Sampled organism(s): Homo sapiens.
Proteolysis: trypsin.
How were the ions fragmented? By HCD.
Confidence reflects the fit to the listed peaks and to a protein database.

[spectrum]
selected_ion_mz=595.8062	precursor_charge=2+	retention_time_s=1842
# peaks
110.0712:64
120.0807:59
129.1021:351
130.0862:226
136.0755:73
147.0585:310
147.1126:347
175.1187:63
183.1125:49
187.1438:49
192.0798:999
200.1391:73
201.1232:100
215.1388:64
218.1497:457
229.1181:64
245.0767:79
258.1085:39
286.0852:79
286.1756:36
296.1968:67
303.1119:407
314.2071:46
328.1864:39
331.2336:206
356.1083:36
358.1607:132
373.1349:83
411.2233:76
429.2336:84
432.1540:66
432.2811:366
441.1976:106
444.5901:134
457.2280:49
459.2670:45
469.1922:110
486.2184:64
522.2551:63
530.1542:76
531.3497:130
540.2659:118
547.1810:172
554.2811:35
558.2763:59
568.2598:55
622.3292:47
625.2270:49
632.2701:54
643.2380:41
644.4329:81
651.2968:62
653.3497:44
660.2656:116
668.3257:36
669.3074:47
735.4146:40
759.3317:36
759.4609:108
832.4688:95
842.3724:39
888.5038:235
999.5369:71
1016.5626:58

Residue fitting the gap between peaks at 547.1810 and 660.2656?
The match is leucine or isoleucine (L/I): gap 113.0846, residue mass 113.0841.

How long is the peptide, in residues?
10 amino acid residues.

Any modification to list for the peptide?
Yes, record carbamylation on the N-terminus.

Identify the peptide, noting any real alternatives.
#1 (carb)-MQEDLVTLAK [99%]

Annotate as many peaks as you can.
y1 (147.1126), y2 (218.1497), y3 (331.2336), y4 (432.2811), y5 (531.3497), y6 (644.4329), y7 (759.4609), y8 (888.5038), y9 (1016.5626), b2 (303.1119), b3 (432.1540), b4 (547.1810), b5 (660.2656), b6 (759.3317), y1-H2O (129.1021), y1-NH3 (130.0862), y2-H2O (200.1391), y2-NH3 (201.1232), y3-NH3 (314.2071), y9-NH3 (999.5369), b2-NH3 (286.0852), b4-NH3 (530.1542), b5-NH3 (643.2380), b7-H2O (842.3724), a1 (147.0585), a5 (632.2701), TL-CO internal (187.1438), TL internal (215.1388), DL internal (229.1181), ED internal (245.0767), QE internal (258.1085), TLA internal (286.1756), DLV internal (328.1864), EDL internal (358.1607), QED internal (373.1349), DLVT internal (429.2336), EDLV internal (457.2280), QEDL internal (486.2184)